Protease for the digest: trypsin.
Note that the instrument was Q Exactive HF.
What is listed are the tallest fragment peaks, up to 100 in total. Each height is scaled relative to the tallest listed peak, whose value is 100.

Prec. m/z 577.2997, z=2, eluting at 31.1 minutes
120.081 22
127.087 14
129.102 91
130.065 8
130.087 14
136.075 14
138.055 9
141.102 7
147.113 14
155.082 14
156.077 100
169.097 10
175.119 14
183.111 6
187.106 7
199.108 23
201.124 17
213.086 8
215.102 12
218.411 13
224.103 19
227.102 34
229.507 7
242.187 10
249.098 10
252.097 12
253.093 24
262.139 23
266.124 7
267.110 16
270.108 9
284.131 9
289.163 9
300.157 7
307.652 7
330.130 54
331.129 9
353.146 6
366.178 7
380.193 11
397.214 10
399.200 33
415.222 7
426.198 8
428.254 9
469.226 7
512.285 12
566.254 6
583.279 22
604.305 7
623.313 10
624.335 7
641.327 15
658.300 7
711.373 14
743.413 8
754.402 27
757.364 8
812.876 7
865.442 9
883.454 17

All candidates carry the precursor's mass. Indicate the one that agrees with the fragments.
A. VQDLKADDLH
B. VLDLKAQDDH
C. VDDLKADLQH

It's C: VDDLKADLQH.

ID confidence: 0.90
Fragment matches:
y1 156.077
a2 187.106
b2 215.102
y2-H2O 266.124
y2-NH3 267.110
y2 284.131
b3 330.130
y3-NH3 380.193
y3 397.214
y5-NH3 566.254
y5 583.279
b6-H2O 624.335
y6 711.373
b7 757.364